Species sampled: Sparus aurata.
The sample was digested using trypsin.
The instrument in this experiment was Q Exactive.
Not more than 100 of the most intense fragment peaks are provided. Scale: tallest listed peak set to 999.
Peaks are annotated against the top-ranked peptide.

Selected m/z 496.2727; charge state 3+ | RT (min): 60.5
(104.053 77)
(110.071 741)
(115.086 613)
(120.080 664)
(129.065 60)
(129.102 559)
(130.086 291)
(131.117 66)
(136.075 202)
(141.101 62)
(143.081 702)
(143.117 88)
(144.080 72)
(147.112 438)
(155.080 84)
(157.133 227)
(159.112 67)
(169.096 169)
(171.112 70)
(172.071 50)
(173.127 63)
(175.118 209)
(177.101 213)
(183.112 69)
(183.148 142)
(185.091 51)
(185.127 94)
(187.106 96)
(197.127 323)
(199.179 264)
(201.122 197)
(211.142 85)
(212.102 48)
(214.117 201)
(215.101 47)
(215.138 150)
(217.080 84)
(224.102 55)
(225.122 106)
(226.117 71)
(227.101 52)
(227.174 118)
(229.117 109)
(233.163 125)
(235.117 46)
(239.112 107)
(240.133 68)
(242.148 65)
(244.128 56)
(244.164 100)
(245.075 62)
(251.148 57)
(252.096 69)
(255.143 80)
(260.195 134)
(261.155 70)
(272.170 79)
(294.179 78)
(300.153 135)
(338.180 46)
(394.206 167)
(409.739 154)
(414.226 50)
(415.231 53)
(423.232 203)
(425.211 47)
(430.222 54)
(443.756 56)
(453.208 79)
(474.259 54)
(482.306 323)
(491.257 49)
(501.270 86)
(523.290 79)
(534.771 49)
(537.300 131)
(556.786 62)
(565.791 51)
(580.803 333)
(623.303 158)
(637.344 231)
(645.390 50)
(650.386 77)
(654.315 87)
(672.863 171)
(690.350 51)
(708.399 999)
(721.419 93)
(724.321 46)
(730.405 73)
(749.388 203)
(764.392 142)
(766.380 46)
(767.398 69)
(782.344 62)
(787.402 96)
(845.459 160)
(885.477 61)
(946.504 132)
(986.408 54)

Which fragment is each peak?
110.071 → imm H
115.086 → a2
143.081 → b2
175.118 → y1
214.117 → b3
255.143 → y2-NH3
272.170 → y2
300.153 → ALD internal
338.180 → VTH internal
414.226 → y7-H2O++
423.232 → y7++
453.208 → DVTH internal
482.306 → y4
523.290 → y9++
580.803 → y10++
637.344 → y11++
672.863 → y12++
708.399 → y6
845.459 → y7
946.504 → y8

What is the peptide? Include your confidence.
- AAALDVTHPEPLPR (0.99)

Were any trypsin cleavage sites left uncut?
Missed sites: 0.

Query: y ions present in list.
y1, y2, y4, y6, y7, y8, y9, y10, y11 and y12.

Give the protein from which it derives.
Zgc:136493 (LOC115579478, A0A671TN04), residues 302 to 315.

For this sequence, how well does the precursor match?
Calculation gives m/z 496.2719, hence an error of +1.5 ppm.